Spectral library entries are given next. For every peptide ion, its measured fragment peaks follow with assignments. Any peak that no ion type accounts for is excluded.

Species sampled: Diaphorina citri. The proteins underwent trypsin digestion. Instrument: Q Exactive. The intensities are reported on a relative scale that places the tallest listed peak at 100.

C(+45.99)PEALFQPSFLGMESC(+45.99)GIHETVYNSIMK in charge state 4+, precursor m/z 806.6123
972.919; I=100 [y17^2]
835.347; I=59 [b7]
560.221; I=44 [b5]
447.136; I=40 [b4]
707.291; I=39 [b6]
1221.599; I=35 [y10]
814.363; I=34 [y14^2]
278.153; I=32 [y2]
878.893; I=31 [y15^2]
955.504; I=24 [y8]
1084.536; I=23 [y9]
944.406; I=22 [y16^2]
1029.445; I=21 [y18^2]
1001.414; I=19 [b9-18]
1166.504; I=17 [b10]
1102.993; I=17 [y19^2]
376.099; I=17 [b3]
314.149; I=15 [internal-PSF-18]
227.103; I=15 [internal-PE]
298.139; I=15 [internal-PEA]
611.304; I=14 [y10^2]
276.134; I=14 [internal-FQ]
332.161; I=14 [internal-PSF]
1019.435; I=13 [b9]
963.913; I=13 [y17-18^2]
755.382; I=12 [y6]
478.270; I=12 [y4]
411.221; I=12 [internal-PEAL]
1149.477; I=10 [b10-17]
532.228; I=8 [a5]
1148.494; I=8 [b10-18]
854.445; I=8 [y7]
391.240; I=8 [y3]
870.389; I=8 [y15-17^2]
696.857; I=7 [y12^2+i]
315.166; I=7 [internal-NSI]
926.442; I=6 [y24^3]
686.356; I=6 [internal-PEALFQ]
558.289; I=6 [internal-PEALF]
696.359; I=5 [y12^2]
318.182; I=5 [internal-FLG]
235.108; I=4 [internal-SF]
Probability correct: 0.98

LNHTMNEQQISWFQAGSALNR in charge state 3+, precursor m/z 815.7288
617.336; I=100 [y6]
688.373; I=97 [y7]
963.502; I=71 [y9]
1236.617; I=50 [y11]
1149.583; I=30 [y10]
1097.484; I=24 [b9+i]
968.423; I=20 [b8]
274.118; I=20 [internal-SW]
1096.490; I=20 [b9]
175.118; I=19 [y1]
560.318; I=19 [y5]
1279.586; I=17 [b11-17]
840.371; I=17 [b7]
549.247; I=16 [internal-SWFQ]
799.408; I=16 [y8-17]
276.134; I=15 [internal-FQ]
548.748; I=14 [b9^2]
1209.559; I=14 [b10]
484.718; I=14 [b8^2]
402.245; I=13 [y3]
1278.588; I=12 [b11-18]
473.283; I=12 [y4]
597.282; I=12 [b5]
1296.601; I=12 [b11]
240.097; I=11 [internal-EQ-18]
365.193; I=11 [b3]
711.321; I=11 [b6]
540.237; I=11 [b9-17^2]
246.125; I=10 [internal-SW-28]
289.162; I=10 [y2]
272.135; I=9 [y2-17]
466.240; I=9 [b4]
257.124; I=9 [internal-QQ]
239.114; I=8 [internal-HT]
201.123; I=7 [internal-IS]
1219.574; I=7 [y11-17]
798.427; I=6 [y8-18]
1079.464; I=6 [b9-17]
946.477; I=6 [y9-17]
228.134; I=6 [b2]
329.182; I=5 [internal-QIS]
823.352; I=5 [b7-17]
244.092; I=5 [internal-NE]
200.103; I=5 [internal-QA]
198.088; I=4 [internal-AGS-18]
258.108; I=4 [internal-EQ]
256.108; I=4 [internal-SW-18]
226.082; I=4 [internal-NE-18]
216.098; I=3 [internal-AGS]
Probability correct: 0.99

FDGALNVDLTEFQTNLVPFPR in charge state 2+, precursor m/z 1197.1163
516.294; I=100 [y4]
1676.862; I=46 [y14]
1448.760; I=32 [y12]
615.359; I=18 [y5]
1347.706; I=17 [y11]
1218.659; I=17 [y10]
320.124; I=16 [b3]
1561.849; I=16 [y13]
943.529; I=16 [y8]
272.172; I=15 [y2]
1889.954; I=14 [y16]
601.262; I=13 [b6-17]
391.160; I=13 [b4]
1775.926; I=13 [y15]
357.177; I=11 [internal-DGAL]
244.093; I=9 [internal-DGA]
255.144; I=8 [y2-17]
1071.596; I=8 [y9]
842.483; I=7 [y7]
717.356; I=7 [b7]
228.135; I=7 [internal-LN]
175.119; I=7 [y1]
476.251; I=7 [a5]
363.166; I=7 [a4]
504.244; I=6 [b5]
700.334; I=6 [b7-17]
242.150; I=6 [internal-GAL]
1046.524; I=5 [b10]
419.238; I=5 [y3]
263.102; I=5 [b2]
618.285; I=5 [b6]
1175.563; I=4 [b11]
329.144; I=4 [internal-NVD]
442.228; I=4 [internal-LNVD]
356.195; I=4 [internal-GALN]
197.129; I=3 [internal-VP]
200.140; I=2 [internal-LN-28]
Probability correct: 0.99

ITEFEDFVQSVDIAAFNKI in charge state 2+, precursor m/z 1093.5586
1205.653; I=100 [y11]
663.382; I=84 [y6]
521.307; I=77 [y4]
1077.593; I=77 [y10]
592.348; I=74 [y5]
326.169; I=73 [b3-18]
197.128; I=71 [b2-18]
374.239; I=65 [y3]
1188.629; I=62 [y11-17]
392.143; I=58 [internal-FED]
260.197; I=50 [y2]
1451.783; I=46 [y13]
891.498; I=44 [y8]
1566.816; I=43 [y14]
243.145; I=36 [internal-NK]
735.320; I=35 [b6]
277.117; I=34 [internal-EF]
990.560; I=33 [y9]
215.139; I=32 [b2]
717.315; I=31 [b6-18]
378.167; I=30 [internal-TEF]
249.123; I=30 [internal-EF-28]
1695.851; I=30 [y15]
1187.646; I=29 [y11-18]
776.473; I=26 [y7]
344.182; I=26 [b3]
507.209; I=25 [internal-TEFE]
981.456; I=23 [b8]
646.356; I=22 [y6-17]
262.118; I=20 [internal-FN]
213.088; I=20 [internal-TE-18]
187.144; I=18 [a2]
259.109; I=18 [internal-EF-18]
231.096; I=16 [internal-TE]
228.134; I=16 [internal-VQ]
245.077; I=15 [internal-ED]
300.156; I=13 [internal-DIA]
Probability correct: 0.99

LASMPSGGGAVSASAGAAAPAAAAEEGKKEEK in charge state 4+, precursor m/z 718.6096
679.352; I=100 [y13^2]
814.418; I=85 [y17^2]
1357.693; I=63 [y13]
272.160; I=44 [b3]
714.874; I=29 [y14^2]
750.392; I=28 [y15^2]
254.150; I=28 [b3-18]
240.134; I=28 [internal-AAP]
427.192; I=28 [internal-PSGGGA]
200.103; I=27 [internal-AGA]
893.960; I=26 [y19^2+i]
829.391; I=23 [b10]
849.935; I=21 [y18^2]
1118.566; I=19 [y10]
385.191; I=18 [b4-18]
311.172; I=18 [internal-AAAP]
928.460; I=17 [b11]
1047.535; I=17 [y9]
595.296; I=16 [y11^2]
271.140; I=16 [internal-AGAA]
893.453; I=15 [y19^2]
786.404; I=14 [y16^2+i]
670.339; I=13 [y13-18^2]
1189.611; I=13 [y11]
785.906; I=12 [y16^2]
997.471; I=12 [b12-18]
910.442; I=11 [b11-18]
382.208; I=11 [internal-PAAAA]
972.476; I=10 [y21^2]
403.203; I=10 [b4]
276.154; I=10 [y2]
258.146; I=10 [y2-18]
533.292; I=9 [y4]
569.268; I=8 [b6-18]
847.445; I=8 [y7]
287.135; I=8 [internal-ASAG]
1260.633; I=8 [y12]
976.484; I=8 [y8]
811.377; I=7 [b10-18]
587.286; I=7 [b6]
216.097; I=7 [internal-SAG]
1428.706; I=7 [y14]
356.155; I=7 [internal-PSGGG]
453.242; I=6 [y13^3]
299.134; I=6 [internal-PSGG]
524.275; I=5 [y9^2]
387.188; I=5 [y3-18]
Probability correct: 0.99